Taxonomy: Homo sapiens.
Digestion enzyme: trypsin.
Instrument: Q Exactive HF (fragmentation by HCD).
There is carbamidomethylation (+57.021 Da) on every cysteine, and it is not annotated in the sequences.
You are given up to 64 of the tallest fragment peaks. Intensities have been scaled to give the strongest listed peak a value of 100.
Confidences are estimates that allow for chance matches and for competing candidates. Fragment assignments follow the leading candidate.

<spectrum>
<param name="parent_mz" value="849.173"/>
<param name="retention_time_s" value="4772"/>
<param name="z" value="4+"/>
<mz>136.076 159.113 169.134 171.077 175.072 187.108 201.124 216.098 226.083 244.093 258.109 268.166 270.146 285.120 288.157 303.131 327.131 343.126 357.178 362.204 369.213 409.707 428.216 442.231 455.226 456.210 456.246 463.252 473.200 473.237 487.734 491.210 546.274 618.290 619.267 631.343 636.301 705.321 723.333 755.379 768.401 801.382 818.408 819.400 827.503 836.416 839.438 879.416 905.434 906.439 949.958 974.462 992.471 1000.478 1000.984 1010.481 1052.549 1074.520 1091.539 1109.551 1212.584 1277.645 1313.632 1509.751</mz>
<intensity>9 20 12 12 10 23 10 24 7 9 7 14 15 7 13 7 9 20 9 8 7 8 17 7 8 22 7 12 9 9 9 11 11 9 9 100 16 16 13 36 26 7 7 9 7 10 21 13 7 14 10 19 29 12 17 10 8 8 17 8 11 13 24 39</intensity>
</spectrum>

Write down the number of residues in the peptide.
Peptide length = 33 residues.

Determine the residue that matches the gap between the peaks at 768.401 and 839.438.
The spacing comes out at 71.037. That corresponds to alanine (A), residue mass 71.037.

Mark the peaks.
y(3) +NTK = 362.204, y(4) +T = 463.252, y(6) +PA = 631.343, y(7) +H = 768.401, y(8) +A = 839.438, y(10) +NV = 1052.549, y(11) +C = 1212.584, y(12) +T = 1313.632, y(14) +PV = 1509.751, y(14)^2 = 755.379, y(17)^2 +SSQ = 906.439, y(18)^2 +S = 949.958, y(19)^2 +T = 1000.478, b(2) +QS = 216.098, b(3) +S = 303.131, b(5) +GL = 473.237, b(6) +Y = 636.301, b(7) +S = 723.333, b(8) +L = 836.416, b(10) +SS = 1010.481, b(11) +V = 1109.551, b(3)-H2O = 285.120, b(4)-NH3 = 343.126, b(5)-H2O = 455.226, b(5)-NH3 = 456.210, b(6)-H2O = 618.290, b(7)-H2O = 705.321, b(8)-H2O = 818.408, b(9)-H2O = 905.434, b(10)-H2O = 992.471, b(11)-H2O = 1091.539, b(13)-H2O = 1277.645, internal-SV-CO = 159.113, internal-SS = 175.072, internal-SV = 187.108, internal-SL = 201.124, internal-PAT = 270.146, internal-SLS = 288.157, imm(Y) = 136.076, y(19)^2 13C = 1000.984

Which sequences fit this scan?
#1 QSSGLYSLSSVVSVTSSSQPVTCNVAHPATNTK: almost certain

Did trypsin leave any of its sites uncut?
No.